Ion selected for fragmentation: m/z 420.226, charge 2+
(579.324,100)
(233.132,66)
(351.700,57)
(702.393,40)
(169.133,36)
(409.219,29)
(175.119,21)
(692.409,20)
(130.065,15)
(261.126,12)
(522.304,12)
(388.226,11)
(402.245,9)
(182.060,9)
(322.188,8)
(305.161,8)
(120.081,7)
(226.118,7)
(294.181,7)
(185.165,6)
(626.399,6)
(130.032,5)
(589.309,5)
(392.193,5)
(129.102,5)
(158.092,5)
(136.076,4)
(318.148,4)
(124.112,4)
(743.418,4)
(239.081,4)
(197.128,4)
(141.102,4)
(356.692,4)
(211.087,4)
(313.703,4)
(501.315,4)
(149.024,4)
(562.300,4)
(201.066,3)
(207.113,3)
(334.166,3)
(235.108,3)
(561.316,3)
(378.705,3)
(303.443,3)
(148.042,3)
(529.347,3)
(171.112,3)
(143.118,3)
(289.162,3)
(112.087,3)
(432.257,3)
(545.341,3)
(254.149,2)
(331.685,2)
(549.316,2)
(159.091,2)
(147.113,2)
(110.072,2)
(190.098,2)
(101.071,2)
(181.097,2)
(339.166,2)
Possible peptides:
1) M(+15.99)LGLSFR - high, 99%
Share of listed intensity explained: 53%; Cleavages seen: 6 of 6; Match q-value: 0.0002; Protein match: Conserved protein (Rv0580c, O53777); Protein positions: 127-133; Protein's organism: Mycobacterium tuberculosis; Neutral mass: 838.437 Da; Order not shown by the fragments: none
Fragment ions: [(112.087, "Imm-R-NH3"), (120.081, "Imm-F"), (143.118, "internal LG-CO"), (158.092, "y1-NH3"), (171.112, "internal LG"), (175.119, "y1"), (197.128, "b2-CH4SO"), (207.113, "internal SF-CO"), (233.132, "a2"), (235.108, "internal SF"), (254.149, "b3-CH4SO"), (261.126, "b2"), (305.161, "y2-NH3"), (318.148, "b3"), (322.188, "y2"), (388.226, "p-CH4SO(2+)"), (392.193, "y3-NH3"), (409.219, "y3"), (522.304, "y4"), (561.316, "y5-H2O"), (562.300, "y5-NH3"), (579.324, "y5"), (692.409, "y6")]

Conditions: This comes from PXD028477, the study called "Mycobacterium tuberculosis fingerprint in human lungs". Organisms in this study: Homo sapiens and Mycobacterium tuberculosis H37Rv. Sample details: material: exhaled breath condensate; extract: total protein, trypsin digest. Digested with trypsin. The mass spectrometer was Q Exactive HF-X.